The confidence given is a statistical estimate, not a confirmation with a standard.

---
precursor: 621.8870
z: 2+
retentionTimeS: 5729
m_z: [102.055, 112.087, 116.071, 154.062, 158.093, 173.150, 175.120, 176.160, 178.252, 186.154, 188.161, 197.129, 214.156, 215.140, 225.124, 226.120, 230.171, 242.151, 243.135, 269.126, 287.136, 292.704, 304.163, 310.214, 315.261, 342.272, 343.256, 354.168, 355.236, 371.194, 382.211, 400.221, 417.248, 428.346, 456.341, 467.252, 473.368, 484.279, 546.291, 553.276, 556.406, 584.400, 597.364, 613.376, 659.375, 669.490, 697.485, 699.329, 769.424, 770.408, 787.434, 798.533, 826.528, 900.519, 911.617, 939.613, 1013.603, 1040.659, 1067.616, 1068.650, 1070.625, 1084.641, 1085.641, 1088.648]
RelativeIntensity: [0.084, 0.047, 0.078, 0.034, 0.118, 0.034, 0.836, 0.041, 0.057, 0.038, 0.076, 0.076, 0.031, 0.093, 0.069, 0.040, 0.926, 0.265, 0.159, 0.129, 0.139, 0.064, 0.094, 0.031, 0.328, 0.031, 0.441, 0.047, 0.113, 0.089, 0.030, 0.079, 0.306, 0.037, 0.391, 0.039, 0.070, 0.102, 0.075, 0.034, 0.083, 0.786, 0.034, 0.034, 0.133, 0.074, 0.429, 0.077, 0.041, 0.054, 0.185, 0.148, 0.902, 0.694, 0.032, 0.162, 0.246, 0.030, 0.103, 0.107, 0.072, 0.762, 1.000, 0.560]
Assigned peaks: y1 (175.120) | y2 (304.163) | y3 (417.248) | y4 (546.291) | y5 (659.375) | y6 (787.434) | y7 (900.519) | b1 (343.256) | b2 (456.341) | b3 (584.400) | b4 (697.485) | b5 (826.528) | b6 (939.613) | b7 (1068.650) | y1-NH3 (158.093) | y2-NH3 (287.136) | y3-NH3 (400.221) | y6-H2O (769.424) | y6-NH3 (770.408) | a1 (315.261) | a2 (428.346) | a3 (556.406) | a4 (669.490) | a5 (798.533) | a6 (911.617) | a7 (1040.659) | p-NH3^2 (613.376) | LQ-CO internal (214.156) | LE-CO internal (215.140) | LE-H2O internal (225.124) | LQ internal (242.151) | LE internal (243.135) | LQL internal (355.236) | QLE internal (371.194) | LQLE internal (484.279) | Imm-E (102.055) | Imm-R-NH3 (112.087) | intact tag (230.171)
ID: [TMT6plex]-ILQLEIER
Assignment confidence: firm, 99%
Mass error: +3.9 ppm; Cleavages seen: 7 of 7; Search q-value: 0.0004; Protein match: Chaperone protein ClpB (clpB, B8FXB9); Residues: 421-428

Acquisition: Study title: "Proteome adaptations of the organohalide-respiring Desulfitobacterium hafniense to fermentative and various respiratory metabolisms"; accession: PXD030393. The biological material was derived from Desulfitobacterium hafniense DCB-2. Cleavage enzyme: trypsin. Which instrument and fragmentation? Orbitrap Fusion Lumos and HCD.